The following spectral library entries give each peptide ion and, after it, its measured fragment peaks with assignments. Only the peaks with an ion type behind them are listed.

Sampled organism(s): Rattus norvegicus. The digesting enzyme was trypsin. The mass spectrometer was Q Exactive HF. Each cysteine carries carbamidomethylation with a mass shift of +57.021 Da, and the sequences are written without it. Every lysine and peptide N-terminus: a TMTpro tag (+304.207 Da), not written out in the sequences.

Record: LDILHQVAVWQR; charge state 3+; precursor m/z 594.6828
110.071=100 imm H,
158.092=2 y1-NH3,
159.091=8 imm W,
175.119=13 y1,
251.150=3 internal LH,
266.125=9 internal HQ,
286.151=6 y2-NH3,
299.171=3 internal QVA,
303.177=3 y2,
305.214=2 tag ion,
315.145=4 internal WQ,
365.193=2 internal HQV,
390.303=2 a1,
418.298=12 b1,
472.230=7 y3-NH3,
489.256=10 y3,
533.325=61 b2,
588.325=11 y4,
618.414=7 a3,
642.335=2 y5-NH3,
646.409=61 b3,
659.362=43 y5,
731.498=8 a4,
758.430=61 y6,
759.493=80 b4,
868.556=4 a5,
869.463=14 y7-NH3,
886.488=72 y7,
896.551=18 b5,
996.614=3 a6,
1006.522=3 y8-NH3,
1023.547=43 y8,
1024.610=20 b6,
1119.606=2 y9-NH3,
1123.678=6 b7,
1136.631=10 y9,
1194.714=7 b8,
1249.714=3 y10,
1364.744=5 y11,
1782.033=4 p
Confidence in the match: 0.99

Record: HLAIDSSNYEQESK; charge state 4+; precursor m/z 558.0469
110.071=100 imm H,
136.076=88 imm Y,
305.214=65 tag ion,
427.756=14 b5 2+,
442.273=60 b1,
451.320=86 y1,
471.272=14 b6 2+,
538.352=64 y2,
555.357=57 b2,
626.394=59 b3,
667.391=28 y3
Confidence in the match: 0.99

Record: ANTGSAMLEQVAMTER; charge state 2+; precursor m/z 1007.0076
175.119=77 y1,
305.214=48 tag ion,
348.256=37 a1,
376.251=94 b1,
388.182=13 y3-NH3,
405.209=13 y3,
490.294=52 b2,
536.249=20 y4,
563.347=15 a3,
591.341=33 b3,
607.286=42 y5,
648.363=23 b4,
706.354=24 y6,
735.395=35 b5,
806.432=79 b6,
834.413=95 y7,
937.472=98 b7,
963.455=40 y8,
997.998=58 p-H2O 2+,
1050.556=66 b8,
1076.540=46 y9,
1179.601=66 b9,
1207.580=46 y10,
1278.617=43 y11,
1307.658=33 b10,
1365.648=36 y12,
1406.726=35 b11,
1422.670=94 y13,
1477.763=20 b12,
1523.718=61 y14,
1620.733=18 y15-NH3,
1637.760=100 y15
Confidence in the match: 0.99

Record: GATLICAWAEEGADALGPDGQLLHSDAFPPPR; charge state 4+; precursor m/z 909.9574
120.081=6 imm F,
159.092=67 imm W,
175.119=5 y1,
201.087=6 internal AE,
230.129=4 internal AW-CO,
232.075=6 internal CA,
244.093=5 internal GAD,
258.124=9 internal AW,
259.092=4 internal EE,
315.130=4 internal GADA,
369.224=12 y3,
387.168=6 internal WAE,
398.166=4 internal PDGQ,
418.153=6 internal CAW,
433.273=5 b2,
449.250=7 y4-NH3,
466.277=56 y4,
516.310=4 b3-H2O,
534.320=21 b3,
613.345=8 y5,
619.410=5 a4,
629.394=11 b4-H2O,
647.405=69 b4,
684.382=26 y6,
760.488=83 b5,
799.409=10 y7,
886.441=33 y8,
892.528=6 a6,
920.518=46 b6,
963.560=4 a7,
991.556=100 b7,
1023.500=58 y9,
1136.584=34 y10,
1149.640=9 a8,
1177.636=35 b8,
1248.671=14 b9,
1249.670=32 y11,
1377.718=11 b10,
1434.749=35 y13,
1549.776=5 y14,
1646.828=47 y15,
1686.831=5 y16-NH3,
1703.849=97 y16,
1816.932=27 y17,
1887.970=20 y18,
2002.996=13 y19,
2074.034=7 y20,
2131.056=22 y21,
2242.081=6 b20-H2O,
2260.096=10 b20,
2371.128=6 b21-NH3,
2389.138=11 y23,
2460.176=8 y24
Confidence in the match: 0.99

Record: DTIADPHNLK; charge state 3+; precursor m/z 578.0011
110.071=32 imm H,
207.124=11 internal PH-CO,
235.119=37 internal PH,
252.109=6 internal HN,
305.214=6 tag ion,
349.162=9 internal PHN,
365.193=2 internal HNL,
420.241=10 b1,
451.320=28 y1,
462.246=3 internal PHNL,
493.295=1 a2,
521.289=14 b2,
564.404=25 y2,
606.379=4 a3,
616.363=2 b3-H2O,
634.373=14 b3,
661.420=6 y3-NH3,
678.447=55 y3,
705.411=12 b4,
798.479=7 y4-NH3,
802.428=3 b5-H2O,
815.506=33 y4,
820.437=100 b5,
895.533=4 y5-NH3,
912.558=27 y5,
917.489=4 b6,
1026.553=2 a7,
1036.539=1 b7-H2O,
1054.549=4 b7,
1168.589=4 b8
Confidence in the match: 0.99

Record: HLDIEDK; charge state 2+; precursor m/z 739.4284
110.071=32 imm H,
305.214=74 tag ion,
414.278=19 a1,
442.273=78 b1,
451.320=90 y1,
548.337=26 y2-H2O,
555.357=39 b2,
566.346=28 y2,
670.385=100 b3,
677.379=33 y3-H2O,
695.389=43 y3,
783.468=38 b4,
808.473=79 y4,
912.513=33 b5,
923.501=66 y5,
1027.539=100 b6,
1036.585=82 y6
Confidence in the match: 0.99